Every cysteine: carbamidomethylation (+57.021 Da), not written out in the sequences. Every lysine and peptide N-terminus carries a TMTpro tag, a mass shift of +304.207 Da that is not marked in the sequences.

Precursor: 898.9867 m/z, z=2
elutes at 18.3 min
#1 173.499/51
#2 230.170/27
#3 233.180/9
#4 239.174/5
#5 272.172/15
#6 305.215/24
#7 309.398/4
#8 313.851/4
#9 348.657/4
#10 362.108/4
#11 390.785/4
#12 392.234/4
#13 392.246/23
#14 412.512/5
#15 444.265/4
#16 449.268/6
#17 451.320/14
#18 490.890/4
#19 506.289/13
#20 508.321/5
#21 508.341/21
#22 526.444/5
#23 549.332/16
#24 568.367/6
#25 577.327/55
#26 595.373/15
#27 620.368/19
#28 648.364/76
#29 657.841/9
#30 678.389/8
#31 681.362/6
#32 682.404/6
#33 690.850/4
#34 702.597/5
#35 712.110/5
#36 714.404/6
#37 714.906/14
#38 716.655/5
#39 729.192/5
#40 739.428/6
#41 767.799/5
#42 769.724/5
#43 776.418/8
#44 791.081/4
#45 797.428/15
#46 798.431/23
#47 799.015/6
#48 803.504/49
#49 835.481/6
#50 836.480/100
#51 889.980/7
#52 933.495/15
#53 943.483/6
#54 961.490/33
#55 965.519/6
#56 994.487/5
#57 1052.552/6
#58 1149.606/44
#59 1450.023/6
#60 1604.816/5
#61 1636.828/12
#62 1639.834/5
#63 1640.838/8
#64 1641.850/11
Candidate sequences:
1. SGGAAPSEPGSSGK: confident, 99%
PTMs: only the fixed ones; Formula: C63[13C]14H127N17[15N]4O27; Monoisotopic mass: 1795.9561 Da; Share of listed intensity explained: 56%; Cleavages seen: 13 of 13; Observed mass: 1795.959 Da; Order not shown by the fragments: none
Peak identities: 305.215 -> whole tag; 392.246 -> b(1); 449.268 -> b(2); 451.320 -> y(1); 506.289 -> b(3); 508.341 -> y(2); 549.332 -> a(4); 577.327 -> b(4); 595.373 -> y(3); 620.368 -> a(5); 648.364 -> b(5); 682.404 -> y(4); 739.428 -> y(5); 836.480 -> y(6); 889.980 -> precursor-H2O++; 933.495 -> a(8); 943.483 -> b(8)-H2O; 961.490 -> b(8); 965.519 -> y(7); 1052.552 -> y(8); 1149.606 -> y(9)

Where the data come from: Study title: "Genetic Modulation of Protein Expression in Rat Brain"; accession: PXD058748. Taxon: Rattus norvegicus. Experimental condition: material: whole brain. Proteolysis: trypsin. Which instrument and fragmentation? Orbitrap Fusion and HCD.